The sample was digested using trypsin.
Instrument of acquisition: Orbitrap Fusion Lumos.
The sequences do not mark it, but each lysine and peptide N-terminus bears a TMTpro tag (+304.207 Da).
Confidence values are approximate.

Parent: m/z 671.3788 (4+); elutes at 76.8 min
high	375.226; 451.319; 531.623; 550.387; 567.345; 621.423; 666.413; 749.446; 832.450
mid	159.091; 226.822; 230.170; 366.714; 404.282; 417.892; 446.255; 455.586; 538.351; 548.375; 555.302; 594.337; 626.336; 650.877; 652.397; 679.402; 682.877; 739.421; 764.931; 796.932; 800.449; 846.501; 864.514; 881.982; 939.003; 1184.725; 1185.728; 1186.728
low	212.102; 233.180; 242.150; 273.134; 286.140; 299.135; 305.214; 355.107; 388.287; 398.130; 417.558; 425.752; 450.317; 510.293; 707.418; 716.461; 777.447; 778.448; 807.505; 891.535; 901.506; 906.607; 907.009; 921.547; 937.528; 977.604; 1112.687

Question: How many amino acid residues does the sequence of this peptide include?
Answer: 19 amino acid residues.

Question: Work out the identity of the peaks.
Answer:
ion	m/z
y1 +K	451.319
y2 +S	538.351
y3 +N	652.397
y4 +P	749.446
y4(2+)	375.226
y5(2+) +T	425.752
y6 +S	937.528
b1 +V	404.282
b2 +Y	567.345
b3 +V	666.413
b5 +PT	864.514
b6 +L	977.604
y4-17(2+)	366.714
b5-18	846.501
int DGI	286.140
int PNS	299.135
cleaved tag	305.214

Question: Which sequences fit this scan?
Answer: VYVPTLNQDGIIQSTPNSK
How sure: 99%

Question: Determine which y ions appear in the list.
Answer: y1, y2, y3, y4, y5 and y6.